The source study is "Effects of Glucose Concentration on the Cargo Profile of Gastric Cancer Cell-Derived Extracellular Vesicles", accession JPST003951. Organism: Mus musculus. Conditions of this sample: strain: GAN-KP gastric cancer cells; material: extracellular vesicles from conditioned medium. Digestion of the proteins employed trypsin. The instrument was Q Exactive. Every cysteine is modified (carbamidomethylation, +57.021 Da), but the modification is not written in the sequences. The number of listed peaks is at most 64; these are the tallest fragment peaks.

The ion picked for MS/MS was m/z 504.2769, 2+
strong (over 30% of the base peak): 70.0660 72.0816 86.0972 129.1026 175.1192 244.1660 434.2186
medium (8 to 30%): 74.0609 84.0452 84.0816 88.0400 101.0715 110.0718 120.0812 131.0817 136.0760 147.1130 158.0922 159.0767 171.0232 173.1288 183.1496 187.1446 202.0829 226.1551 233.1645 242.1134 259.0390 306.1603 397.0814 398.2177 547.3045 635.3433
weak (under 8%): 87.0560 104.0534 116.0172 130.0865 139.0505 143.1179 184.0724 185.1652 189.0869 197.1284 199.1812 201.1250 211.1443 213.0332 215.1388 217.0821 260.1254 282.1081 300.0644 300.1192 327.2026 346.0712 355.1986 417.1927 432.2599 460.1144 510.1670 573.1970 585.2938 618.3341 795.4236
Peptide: SATIIYDPK
Chance of being right: 98%
Elemental formula: C46H74N10O15; Calculated mass: 1006.5335 Da; Mass error: +5.7 ppm; Share of listed intensity explained: 48%; Bonds covered: 5 of 8; Organism: Mus musculus; Observed mass: 1006.539 Da
Assignments: 147.1130 [y1] | 244.1660 [y2] | 635.3433 [y5] | 159.0767 [b2] | 260.1254 [b3] | 129.1026 [y1-H2O] | 130.0865 [y1-NH3] | 226.1551 [y2-H2O] | 242.1134 [b3-H2O] | 355.1986 [b4-H2O] | 131.0817 [a2] | 70.0660 [Imm-P] | 74.0609 [Imm-T] | 84.0816 [Imm-K-NH3] | 86.0972 [Imm-L/I] | 88.0400 [Imm-D] | 136.0760 [Imm-Y]